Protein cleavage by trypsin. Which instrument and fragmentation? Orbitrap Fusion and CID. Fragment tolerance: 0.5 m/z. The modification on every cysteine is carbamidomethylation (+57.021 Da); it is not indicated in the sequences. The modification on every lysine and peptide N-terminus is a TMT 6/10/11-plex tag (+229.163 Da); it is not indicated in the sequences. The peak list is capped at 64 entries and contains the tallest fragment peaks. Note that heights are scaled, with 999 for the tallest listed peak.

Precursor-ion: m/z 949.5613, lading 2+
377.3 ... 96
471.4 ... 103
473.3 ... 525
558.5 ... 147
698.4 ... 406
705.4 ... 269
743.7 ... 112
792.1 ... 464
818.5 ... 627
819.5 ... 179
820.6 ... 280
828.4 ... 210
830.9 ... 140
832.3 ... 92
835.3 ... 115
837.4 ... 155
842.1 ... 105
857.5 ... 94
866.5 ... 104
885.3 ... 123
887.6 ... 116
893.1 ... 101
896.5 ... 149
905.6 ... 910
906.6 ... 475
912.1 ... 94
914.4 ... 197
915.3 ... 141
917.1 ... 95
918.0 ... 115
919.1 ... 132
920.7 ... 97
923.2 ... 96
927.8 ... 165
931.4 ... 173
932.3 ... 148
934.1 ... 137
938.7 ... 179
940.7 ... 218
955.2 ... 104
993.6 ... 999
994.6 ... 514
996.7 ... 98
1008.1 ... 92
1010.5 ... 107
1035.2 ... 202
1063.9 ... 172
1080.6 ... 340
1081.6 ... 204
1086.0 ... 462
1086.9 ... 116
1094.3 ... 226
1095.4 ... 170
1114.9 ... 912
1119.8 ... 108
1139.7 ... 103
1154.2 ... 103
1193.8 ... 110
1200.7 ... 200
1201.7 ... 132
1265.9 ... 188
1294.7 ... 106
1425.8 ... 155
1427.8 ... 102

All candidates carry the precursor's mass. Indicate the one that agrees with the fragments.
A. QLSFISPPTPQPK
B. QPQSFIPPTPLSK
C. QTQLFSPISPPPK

The answer is A. Per candidate, the matched b and y ions number 14 for A, 1 for B and 3 for C.

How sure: confident
What each peak is: b2 = 471.4, y2 = 473.3, b3 = 558.5, y4 = 698.4, b4 = 705.4, b5 = 818.5, b5+i = 819.5, y6 = 896.5, b6 = 905.6, b6+i = 906.6, parent-H2O²⁺ = 940.7, y7 = 993.6, y7+i = 994.6, y8 = 1080.6, y8+i = 1081.6, y9 = 1193.8, b9 = 1200.7, b9+i = 1201.7, b11 = 1425.8, y11 = 1427.8